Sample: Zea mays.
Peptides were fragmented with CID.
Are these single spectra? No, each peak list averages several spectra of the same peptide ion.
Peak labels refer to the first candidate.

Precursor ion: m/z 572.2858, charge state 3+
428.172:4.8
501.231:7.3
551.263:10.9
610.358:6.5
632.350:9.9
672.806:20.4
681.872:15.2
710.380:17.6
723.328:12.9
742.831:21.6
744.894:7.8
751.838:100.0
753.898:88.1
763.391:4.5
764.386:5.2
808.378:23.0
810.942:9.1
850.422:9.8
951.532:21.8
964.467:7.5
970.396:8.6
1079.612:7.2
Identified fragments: 551.263 y10++, 632.350 y6, 672.806 y13++, 723.328 y14++, 742.831 y15-H2O++, 751.838 y15++, 763.391 y7, 808.378 y16++, 850.422 y8, 964.467 y9
Possible sequences: {"VIGTADGHNSMVTDAVK": "99%"}
PTMs: none | Theoretical neutral mass: 1713.8356 Da | Explained intensity: 53% | Backbone bonds with an ion: 9 of 16